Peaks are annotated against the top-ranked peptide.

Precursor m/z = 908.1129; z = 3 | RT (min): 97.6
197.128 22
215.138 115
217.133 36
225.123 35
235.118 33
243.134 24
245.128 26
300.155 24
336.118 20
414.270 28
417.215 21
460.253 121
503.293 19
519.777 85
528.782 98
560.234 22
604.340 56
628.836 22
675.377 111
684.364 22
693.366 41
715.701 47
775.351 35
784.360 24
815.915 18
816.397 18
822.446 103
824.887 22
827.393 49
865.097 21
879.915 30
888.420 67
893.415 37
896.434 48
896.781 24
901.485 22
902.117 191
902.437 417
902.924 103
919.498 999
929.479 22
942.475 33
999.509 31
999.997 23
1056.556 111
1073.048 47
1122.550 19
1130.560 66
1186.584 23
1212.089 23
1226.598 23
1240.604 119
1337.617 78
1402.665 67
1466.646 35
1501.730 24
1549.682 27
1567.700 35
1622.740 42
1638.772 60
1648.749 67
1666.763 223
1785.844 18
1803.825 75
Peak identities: y4 = 503.293, y5 = 604.340, y6 = 675.377, y7 = 822.446, y8 = 919.498, y8^2+ = 460.253, y9 = 1056.556, y9^2+ = 528.782, y11^2+ = 628.836, y12^2+ = 693.366, y18^2+ = 999.509, y19^2+ = 1073.048, y20^2+ = 1130.560, y21^2+ = 1212.089, y22^2+ = 1240.604, y23^3+ = 865.097, b2 = 243.134, b3 = 300.155, b12 = 1337.617, b13 = 1466.646, b14 = 1567.700, b14^2+ = 784.360, b15 = 1666.763, b16 = 1803.825, y8-18 = 901.485, y9-18^2+ = 519.777, b2-18 = 225.123, b5-18 = 560.234, b14-18 = 1549.682, b14-18^2+ = 775.351, b15-18 = 1648.749, b15-18^2+ = 824.887, b16-18^2+ = 893.415, a2 = 215.138, a15 = 1638.772, prec-17^3+ = 902.437, PF-28 internal = 217.133, HP internal = 235.118, PF internal = 245.128, GYD internal = 336.118, PFAT internal = 417.215
Putative peptide: ELGYDFNGGRLDETVHPFATTINR
Chance of being right: 99%
Mass error: +0.8 ppm; Intensity explained: 79%; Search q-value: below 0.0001; Protein: Metal-dependent carboxypeptidase (BATR1942_08895, A0ABN3ZD92); Protein's organism: Bacillus atrophaeus; Measured neutral mass: 2721.317 Da; Stretches of unproven order: N7-D12, T21-R24

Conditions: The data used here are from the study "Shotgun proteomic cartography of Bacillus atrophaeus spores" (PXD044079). The sample analysed here came from Bacillus atrophaeus ATCC 9372. The protease used was trypsin. The measurements were made on Q Exactive HF.